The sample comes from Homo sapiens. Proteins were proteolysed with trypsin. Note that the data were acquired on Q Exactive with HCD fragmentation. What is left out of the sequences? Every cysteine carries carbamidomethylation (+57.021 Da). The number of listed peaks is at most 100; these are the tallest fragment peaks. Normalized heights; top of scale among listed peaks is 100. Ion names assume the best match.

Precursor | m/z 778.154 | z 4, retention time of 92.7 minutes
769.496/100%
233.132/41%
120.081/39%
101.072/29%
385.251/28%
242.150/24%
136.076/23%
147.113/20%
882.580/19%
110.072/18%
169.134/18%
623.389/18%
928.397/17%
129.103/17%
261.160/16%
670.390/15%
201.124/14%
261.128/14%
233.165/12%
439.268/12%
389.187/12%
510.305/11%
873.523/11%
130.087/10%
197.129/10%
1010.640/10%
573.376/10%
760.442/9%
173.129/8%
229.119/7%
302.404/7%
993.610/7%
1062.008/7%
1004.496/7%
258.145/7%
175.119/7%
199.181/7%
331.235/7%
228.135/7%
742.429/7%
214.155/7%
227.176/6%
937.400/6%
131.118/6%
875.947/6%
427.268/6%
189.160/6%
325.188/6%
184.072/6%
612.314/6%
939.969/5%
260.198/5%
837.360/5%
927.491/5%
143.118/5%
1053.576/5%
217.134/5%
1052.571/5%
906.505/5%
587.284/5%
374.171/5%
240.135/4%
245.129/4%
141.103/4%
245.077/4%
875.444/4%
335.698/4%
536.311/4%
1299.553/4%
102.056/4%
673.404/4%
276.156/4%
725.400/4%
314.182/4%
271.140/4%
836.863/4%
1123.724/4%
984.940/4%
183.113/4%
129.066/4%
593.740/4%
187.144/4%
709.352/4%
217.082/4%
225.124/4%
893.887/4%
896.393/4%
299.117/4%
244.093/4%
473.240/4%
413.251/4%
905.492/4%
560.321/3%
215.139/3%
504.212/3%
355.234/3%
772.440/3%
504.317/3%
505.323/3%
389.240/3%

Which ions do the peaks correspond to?
- 147.113: y1 +K
- 260.198: y2 +L
- 331.235: y3 +A
- 573.376: y4 +K[GG]
- 769.496: y6 +PV
- 385.251: y6²⁺
- 882.580: y7 +I
- 1010.640: y8 +Q
- 1123.724: y9 +L
- 261.128: b2 +M[Oxidation]L
- 389.187: b3 +Q
- 504.212: b4 +D
- 593.740: b10²⁺
- 1299.553: b11 +L
- 836.863: b14²⁺ +PFE
- 893.887: b16²⁺ +GG
- 937.400: b17²⁺ +S
- 129.103: y1-H2O
- 130.087: y1-NH3
- 993.610: y8-NH3
- 197.129: b2-CH4SO
- 325.188: b3-CH4SO
- 928.397: b17-H2O²⁺
- 984.940: b18-H2O²⁺
- 233.132: a2
- 173.129: internal TV-CO
- 183.113: internal TV-H2O
- 199.181: internal LL-CO
- 201.124: internal TV
- 214.155: internal LQ-CO
- 217.082: internal DT
- 217.134: internal PF-CO
- 227.176: internal LL
- 240.135: internal GSL-H2O
- 242.150: internal LQ
- 244.093: internal QD
- 245.129: internal PF
- 258.145: internal GSL
- 314.182: internal K[GG]A
- 355.234: internal LLQ
- 374.171: internal PFE
- 413.251: internal VK[GG]A
- 427.268: internal K[GG]AL
- 439.268: internal PVK[GG]
- 510.305: internal PVK[GG]A
- 623.389: internal PVK[GG]AL
- 101.072: Imm-Q
- 102.056: Imm-E
- 110.072: Imm-H
- 120.081: Imm-F
- 837.360: b14²⁺ 13C

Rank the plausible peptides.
{"M[Oxidation]LQDDDDTVHLPFEGGSLLQIPVK[GG]ALK": "99%"}